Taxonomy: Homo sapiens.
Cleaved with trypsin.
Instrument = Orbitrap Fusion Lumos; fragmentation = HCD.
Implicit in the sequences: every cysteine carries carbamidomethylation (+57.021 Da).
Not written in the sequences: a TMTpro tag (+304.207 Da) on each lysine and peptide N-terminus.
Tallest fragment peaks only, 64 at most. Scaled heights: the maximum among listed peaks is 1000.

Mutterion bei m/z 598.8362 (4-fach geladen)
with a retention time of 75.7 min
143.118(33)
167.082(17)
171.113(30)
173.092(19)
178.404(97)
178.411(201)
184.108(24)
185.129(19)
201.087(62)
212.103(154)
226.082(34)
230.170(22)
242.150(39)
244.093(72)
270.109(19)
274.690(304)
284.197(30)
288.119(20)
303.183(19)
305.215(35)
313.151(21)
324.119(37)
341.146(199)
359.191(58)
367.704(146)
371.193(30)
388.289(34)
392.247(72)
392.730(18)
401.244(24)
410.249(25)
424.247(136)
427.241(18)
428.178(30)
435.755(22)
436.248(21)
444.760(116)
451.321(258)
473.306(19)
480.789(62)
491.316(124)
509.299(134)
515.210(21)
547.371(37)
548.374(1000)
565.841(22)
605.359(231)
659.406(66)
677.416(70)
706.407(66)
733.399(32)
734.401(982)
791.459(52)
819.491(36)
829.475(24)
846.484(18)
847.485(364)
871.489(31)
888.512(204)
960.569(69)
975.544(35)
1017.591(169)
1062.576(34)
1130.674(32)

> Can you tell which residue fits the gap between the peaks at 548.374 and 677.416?
They sit 129.042 apart, and that matches glutamate (E) (residue mass 129.043).

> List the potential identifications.
SVNEILGLAESSPNEPK
Estimated confidence: very high, 99%

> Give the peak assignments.
143.118 = int. LG-CO | 171.113 = int. LG | 173.092 = int. AE-CO | 184.108 = int. PN-CO | 185.129 = int. LA | 201.087 = int. AE | 212.103 = int. PN | 226.082 = int. NE-H2O | 242.150 = int. GLA | 244.093 = int. NE | 270.109 = int. AES-H2O | 274.690 = y2++ | 284.197 = int. ILG | 288.119 = int. AES | 305.215 = cleaved tag | 341.146 = int. PNE | 371.193 = int. GLAE | 392.247 = b1 | 428.178 = int. SPNE | 435.755 = y5-H2O++ | 436.248 = y5-NH3++ | 444.760 = y5++ | 451.321 = y1 | 473.306 = b2-H2O | 491.316 = b2 | 548.374 = y2 | 605.359 = b3 | 659.406 = y3-H2O | 677.416 = y3 | 706.407 = a4 | 734.401 = b4 | 791.459 = y4 | 819.491 = a5 | 829.475 = b5-H2O | 847.485 = b5 | 871.489 = y5-NH3 | 888.512 = y5 | 960.569 = b6 | 975.544 = y6 | 1017.591 = b7 | 1062.576 = y7 | 1130.674 = b8